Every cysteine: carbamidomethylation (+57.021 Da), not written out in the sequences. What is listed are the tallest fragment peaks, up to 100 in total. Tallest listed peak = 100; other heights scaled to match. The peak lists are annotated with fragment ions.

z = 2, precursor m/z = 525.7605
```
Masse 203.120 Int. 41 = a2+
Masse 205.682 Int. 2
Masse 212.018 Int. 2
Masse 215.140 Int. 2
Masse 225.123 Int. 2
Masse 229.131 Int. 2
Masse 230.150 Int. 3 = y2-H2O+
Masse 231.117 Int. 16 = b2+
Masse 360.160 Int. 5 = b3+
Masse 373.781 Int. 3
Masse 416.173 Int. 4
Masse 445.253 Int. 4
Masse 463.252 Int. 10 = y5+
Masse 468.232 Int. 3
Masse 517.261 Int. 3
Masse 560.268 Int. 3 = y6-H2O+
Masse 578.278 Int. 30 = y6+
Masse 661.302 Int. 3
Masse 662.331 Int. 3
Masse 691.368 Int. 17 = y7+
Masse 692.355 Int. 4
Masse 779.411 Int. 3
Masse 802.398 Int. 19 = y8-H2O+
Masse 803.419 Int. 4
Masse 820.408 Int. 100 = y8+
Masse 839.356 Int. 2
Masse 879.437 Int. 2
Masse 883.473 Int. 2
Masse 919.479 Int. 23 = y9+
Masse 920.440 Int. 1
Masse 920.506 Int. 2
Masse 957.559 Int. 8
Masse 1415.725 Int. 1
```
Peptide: MVEIDSAGTK, 99%
Monoisotopic mass: 1049.5063 Da; Mass error: +0.1 ppm; Explained intensity: 81%; Backbone bonds with an ion: 5 of 9; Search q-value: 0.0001; Residues the ladder does not order: S6-K10

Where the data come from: Sample organism: Oncorhynchus mykiss. Recorded for this sample: material: posterior intestinal mucosa; treatment: mock exposure (sterile tryptic soya broth); time: 3 days post exposure; extract: FASP tryptic digest. Digestion: trypsin. Acquisition was done on TripleTOF 5600.